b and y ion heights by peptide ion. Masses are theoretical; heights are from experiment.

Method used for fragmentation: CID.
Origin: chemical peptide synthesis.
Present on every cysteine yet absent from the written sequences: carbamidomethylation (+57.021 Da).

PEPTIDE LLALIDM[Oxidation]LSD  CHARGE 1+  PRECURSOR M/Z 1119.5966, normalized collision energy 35
-----
411.297: 8.0 (b4)
481.196: 5.0 (y4)
524.381: 8.0 (b5)
596.223: 14.0 (y5)
639.408: 12.0 (b6)
709.307: 19.0 (y6)
786.443: 99.0 (b7)
822.391: 27.0 (y7)
893.428: 29.0 (y8)
899.527: 100.0 (b8)
986.559: 78.0 (b9)
1006.513: 2.0 (y9)
-----

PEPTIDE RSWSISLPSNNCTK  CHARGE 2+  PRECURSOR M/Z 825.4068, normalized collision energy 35
-----
248.160: 4.3 (y2)
408.191: 26.1 (y3)
415.730: 17.4 (b7 2+)
430.220: 21.7 (b3)
517.252: 17.4 (b4)
522.234: 30.4 (y4)
564.793: 4.3 (b10 2+)
621.815: 8.7 (b11 2+)
630.336: 78.3 (b5)
636.277: 34.8 (y5)
701.830: 4.3 (b12 2+)
703.840: 4.3 (y12 2+)
717.368: 100.0 (b6)
723.309: 26.1 (y6)
747.356: 8.7 (y13 2+)
752.354: 13.0 (b13 2+)
820.362: 30.4 (y7)
830.452: 100.0 (b7)
927.505: 13.0 (b8)
933.446: 39.1 (y8)
1014.537: 30.4 (b9)
1020.478: 69.6 (y9)
1128.580: 47.8 (b10)
1133.562: 13.0 (y10)
1220.594: 8.7 (y11)
1242.623: 39.1 (b11)
1402.653: 21.7 (b12)
1493.705: 4.3 (y13)
1503.701: 21.7 (b13)
-----

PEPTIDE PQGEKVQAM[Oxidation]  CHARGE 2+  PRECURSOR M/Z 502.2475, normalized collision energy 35
-----
166.053: 26.1 (y1)
226.119: 37.5 (b2)
237.090: 18.2 (y2)
270.642: 6.8 (b5 2+)
283.140: 3.4 (b3)
296.660: 3.4 (y5 2+)
365.149: 10.2 (y3)
384.206: 2.3 (b7 2+)
412.183: 9.1 (b4)
419.725: 23.9 (b8 2+)
453.721: 13.6 (y8 2+)
464.217: 8.0 (y4)
540.278: 6.8 (b5)
592.312: 8.0 (y5)
639.346: 10.2 (b6)
721.355: 5.7 (y6)
767.405: 18.2 (b7)
778.376: 100.0 (y7)
838.442: 43.2 (b8)
906.435: 6.8 (y8)
-----

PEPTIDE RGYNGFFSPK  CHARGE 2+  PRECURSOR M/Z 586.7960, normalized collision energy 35
-----
244.166: 40.0 (y2)
313.171: 6.0 (y5 2+)
331.198: 16.0 (y3)
341.682: 6.0 (y6 2+)
377.193: 2.0 (b3)
398.703: 1.0 (y7 2+)
421.701: 2.0 (b7 2+)
465.217: 4.0 (b8 2+)
478.266: 5.0 (y4)
491.236: 7.0 (b4)
508.745: 2.0 (y9 2+)
513.743: 5.0 (b9 2+)
548.258: 8.0 (b5)
625.334: 1.0 (y5)
682.356: 3.0 (y6)
695.326: 25.0 (b6)
796.399: 3.0 (y7)
842.394: 36.0 (b7)
929.426: 100.0 (b8)
1016.484: 4.0 (y9)
1026.479: 4.0 (b9)
-----

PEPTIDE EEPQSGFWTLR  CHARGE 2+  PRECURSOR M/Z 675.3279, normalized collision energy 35
-----
259.092: 1.0 (b2)
288.203: 2.0 (y2)
389.251: 8.0 (y3)
546.285: 100.0 (y9 2+)
571.236: 1.0 (b5)
575.330: 13.0 (y4)
722.398: 4.0 (y5)
775.326: 2.0 (b7)
779.420: 8.0 (y6)
866.452: 8.0 (y7)
961.405: 1.0 (b8)
1091.563: 6.0 (y9)
-----

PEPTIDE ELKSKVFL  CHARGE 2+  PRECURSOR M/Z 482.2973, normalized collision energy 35
-----
279.170: 25.0 (y2)
416.750: 50.0 (b7 2+)
417.776: 100.0 (y7 2+)
593.366: 25.0 (y5)
-----

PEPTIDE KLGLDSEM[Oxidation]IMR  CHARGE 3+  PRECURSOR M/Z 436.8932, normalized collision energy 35
-----
175.119: 9.0 (y1)
210.125: 2.0 (y3 2+)
242.186: 6.0 (b2)
264.163: 1.0 (b5 2+)
283.643: 44.0 (y4 2+)
299.208: 4.0 (b3)
306.159: 20.0 (y2)
307.679: 4.0 (b6 2+)
348.164: 6.0 (y5 2+)
372.200: 39.0 (b7 2+)
391.680: 9.0 (y6 2+)
412.292: 10.0 (b4)
419.243: 100.0 (y3)
445.718: 4.0 (b8 2+)
449.194: 3.0 (y7 2+)
502.260: 5.0 (b9 2+)
505.736: 1.0 (y8 2+)
527.319: 14.0 (b5)
534.247: 3.0 (y9 2+)
566.279: 48.0 (y4)
567.780: 17.0 (b10 2+)
590.789: 3.0 (y10 2+)
614.351: 7.0 (b6)
695.321: 2.0 (y5)
743.393: 27.0 (b7)
890.429: 2.0 (b8)
-----

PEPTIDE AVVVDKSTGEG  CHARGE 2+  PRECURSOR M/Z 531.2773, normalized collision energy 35
-----
171.113: 20.0 (b2)
205.082: 2.0 (y2)
262.103: 5.0 (y3)
270.181: 39.0 (b3)
363.151: 4.0 (y4)
369.250: 23.0 (b4)
396.690: 2.0 (y8 2+)
400.729: 4.0 (b8 2+)
429.240: 3.0 (b9 2+)
446.225: 77.0 (y9 2+)
450.183: 7.0 (y5)
484.277: 38.0 (b5)
493.761: 98.0 (b10 2+)
495.759: 7.0 (y10 2+)
578.278: 9.0 (y6)
612.372: 7.0 (b6)
693.305: 62.0 (y7)
699.404: 7.0 (b7)
792.373: 88.0 (y8)
800.451: 17.0 (b8)
857.473: 12.0 (b9)
891.442: 100.0 (y9)
-----

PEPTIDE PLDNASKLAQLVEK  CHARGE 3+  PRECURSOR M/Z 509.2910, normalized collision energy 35
-----
147.113: 2.0 (y1)
211.144: 8.0 (b2)
276.155: 5.0 (y2)
308.687: 1.0 (y5 2+)
326.171: 9.0 (b3)
344.205: 1.0 (y6 2+)
363.693: 2.0 (b7 2+)
375.224: 6.0 (y3)
400.747: 7.0 (y7 2+)
420.235: 8.0 (b8 2+)
440.214: 5.0 (b4)
455.753: 8.0 (b9 2+)
464.795: 10.0 (y8 2+)
488.308: 13.0 (y4)
519.783: 4.0 (b10 2+)
543.830: 5.0 (y10 2+)
576.325: 6.0 (b11 2+)
598.283: 11.0 (b6)
600.851: 19.0 (y11 2+)
616.366: 16.0 (y5)
625.859: 3.0 (b12 2+)
658.364: 100.0 (y12 2+)
687.404: 34.0 (y6)
690.380: 8.0 (b13 2+)
714.906: 72.0 (y13 2+)
726.378: 12.0 (b7)
800.488: 21.0 (y7)
839.462: 2.0 (b8)
910.499: 1.0 (b9)
928.583: 2.0 (y8)
1015.615: 1.0 (y9)
1038.558: 1.0 (b10)
-----

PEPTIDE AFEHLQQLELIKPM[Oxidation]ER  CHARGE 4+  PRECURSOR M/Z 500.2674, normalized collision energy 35
-----
219.113: 7.0 (b2)
243.111: 2.0 (b4 2+)
274.628: 1.0 (y4 2+)
338.676: 8.0 (y5 2+)
363.682: 7.0 (b6 2+)
382.218: 7.0 (y9 3+)
395.218: 17.0 (y6 2+)
424.904: 5.0 (y10 3+)
427.711: 25.0 (b7 2+)
451.760: 58.0 (y7 2+)
467.590: 3.0 (y11 3+)
484.253: 39.0 (b8 2+)
485.214: 6.0 (b4)
516.281: 54.0 (y8 2+)
516.624: 52.0 (b13 3+)
548.250: 16.0 (y4)
550.971: 3.0 (y13 3+)
572.823: 24.0 (y9 2+)
593.986: 100.0 (y14 3+)
598.298: 2.0 (b5)
605.317: 6.0 (b10 2+)
636.853: 23.0 (y10 2+)
643.008: 8.0 (y15 3+)
676.345: 1.0 (y5)
726.357: 6.0 (b6)
757.424: 2.0 (y12 2+)
854.416: 10.0 (b7)
967.500: 2.0 (b8)
-----

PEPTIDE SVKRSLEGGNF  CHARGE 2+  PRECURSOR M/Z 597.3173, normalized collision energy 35
-----
187.108: 5.0 (b2)
280.129: 6.0 (y2)
337.151: 2.0 (y3)
394.172: 9.0 (y4)
400.735: 8.0 (b7 2+)
429.246: 5.0 (b8 2+)
440.220: 2.0 (y8 2+)
457.756: 8.0 (b9 2+)
471.304: 19.0 (b4)
504.267: 55.0 (y9 2+)
514.778: 100.0 (b10 2+)
523.215: 55.0 (y5)
553.801: 6.0 (y10 2+)
558.336: 11.0 (b5)
636.299: 5.0 (y6)
671.420: 27.0 (b6)
723.331: 7.0 (y7)
800.462: 55.0 (b7)
857.484: 8.0 (b8)
879.432: 13.0 (y8)
914.505: 18.0 (b9)
1007.527: 8.0 (y9)
1028.548: 6.0 (b10)
-----